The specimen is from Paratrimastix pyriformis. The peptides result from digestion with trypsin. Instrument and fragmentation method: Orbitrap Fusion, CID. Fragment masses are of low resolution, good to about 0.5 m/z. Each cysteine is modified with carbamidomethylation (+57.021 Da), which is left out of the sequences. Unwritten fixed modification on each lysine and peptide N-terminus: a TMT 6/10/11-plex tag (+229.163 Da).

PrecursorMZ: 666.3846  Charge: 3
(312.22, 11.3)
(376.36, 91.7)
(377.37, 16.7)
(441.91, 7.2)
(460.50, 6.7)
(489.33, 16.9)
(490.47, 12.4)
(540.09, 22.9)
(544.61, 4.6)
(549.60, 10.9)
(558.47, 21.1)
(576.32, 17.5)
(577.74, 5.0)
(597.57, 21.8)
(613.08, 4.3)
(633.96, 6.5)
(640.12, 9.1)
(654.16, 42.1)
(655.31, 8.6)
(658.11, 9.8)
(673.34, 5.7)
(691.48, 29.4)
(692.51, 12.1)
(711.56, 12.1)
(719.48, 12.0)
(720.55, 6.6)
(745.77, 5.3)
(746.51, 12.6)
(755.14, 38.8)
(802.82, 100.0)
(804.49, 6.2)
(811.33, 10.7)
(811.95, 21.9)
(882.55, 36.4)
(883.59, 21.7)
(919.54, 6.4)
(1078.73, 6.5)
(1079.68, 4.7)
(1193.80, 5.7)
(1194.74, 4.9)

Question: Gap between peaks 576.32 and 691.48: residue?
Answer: Measured gap 115.16 versus residue mass 115.03: a match to aspartate (D).

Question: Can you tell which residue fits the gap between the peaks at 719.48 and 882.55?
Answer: Measured gap 163.07 versus residue mass 163.06: a match to tyrosine (Y).

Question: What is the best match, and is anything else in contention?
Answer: QLTFYPVDIDSLK
Confidence: very strong, 99%
Alternatives: none close

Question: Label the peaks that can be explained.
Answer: {"802.82": "b12-H2O++", "376.36": "y1+", "654.16": "b9++", "755.14": "b11++", "882.55": "b5+", "691.48": "y4+", "540.09": "b7++", "597.57": "b8++", "883.59": "b5+ iso1", "558.47": "y8++ or y3-H2O+", "576.32": "y3+", "489.33": "y2+", "377.37": "y1+ iso1", "711.56": "b10++", "692.51": "y4+ iso1", "719.48": "b4+", "549.60": "y8-H2O++", "811.33": "b12++ or y12-H2O++", "640.12": "y9++", "441.91": "b5++", "460.50": "y6++", "720.55": "b4+ iso1", "1078.73": "b7+", "919.54": "y6+", "804.49": "y5+", "1193.80": "b8+", "1194.74": "b8+ iso1", "1079.68": "b7+ iso1"}

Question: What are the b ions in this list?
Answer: b4, b5, b7, b8, b9, b10 and b11.

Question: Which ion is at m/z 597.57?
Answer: Peak at m/z 597.57, assigned b8++: the first 8 residues (QLTFYPVD), charge 2+.

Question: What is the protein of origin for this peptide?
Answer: Dipeptidyl-peptidase 4 (PAPYR_119, A0ABQ8UZB7), residues 119 to 131.

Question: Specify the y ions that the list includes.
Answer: y1, y2, y3, y4, y5, y6 and y9.